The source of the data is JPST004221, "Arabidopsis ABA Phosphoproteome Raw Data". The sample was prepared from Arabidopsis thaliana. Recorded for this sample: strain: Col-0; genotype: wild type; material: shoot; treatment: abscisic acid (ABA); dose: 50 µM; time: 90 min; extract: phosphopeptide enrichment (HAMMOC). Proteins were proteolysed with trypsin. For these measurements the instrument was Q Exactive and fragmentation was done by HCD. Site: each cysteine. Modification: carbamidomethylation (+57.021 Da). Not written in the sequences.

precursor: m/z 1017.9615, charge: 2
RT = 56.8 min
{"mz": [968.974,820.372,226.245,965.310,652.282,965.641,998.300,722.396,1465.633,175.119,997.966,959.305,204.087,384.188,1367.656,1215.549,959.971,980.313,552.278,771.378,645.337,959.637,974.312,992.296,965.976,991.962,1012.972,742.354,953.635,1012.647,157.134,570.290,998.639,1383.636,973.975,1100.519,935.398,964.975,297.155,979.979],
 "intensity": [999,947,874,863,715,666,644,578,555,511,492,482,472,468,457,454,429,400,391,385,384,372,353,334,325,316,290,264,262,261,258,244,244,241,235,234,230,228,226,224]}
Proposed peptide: SPAQSVSGGSLEDPAPVNS[Phospho]R
Confidence in the match: 85%
Other contenders: PSAQSVSGGSLEDPAPVNS[Phospho]R 5%
The order of two neighbouring residues is in doubt.
Modifications: phosphorylation on S19
Calculated mass: 2033.9055 Da
Error: +1.4 ppm
Bond coverage: 6 of 19
Annotated peaks for the first candidate: 968.974 = p-H3PO4++; 820.372 = y(7); 652.282 = y(5); 722.396 = y(7)-H3PO4; 1465.633 = y(14); 175.119 = y(1); 384.188 = b(4); 1367.656 = y(14)-H3PO4; 1215.549 = b(13); 552.278 = b(6)-H2O; 570.290 = b(6); 1383.636 = b(15); 1100.519 = b(12); 935.398 = y(8); 297.155 = PAQ internal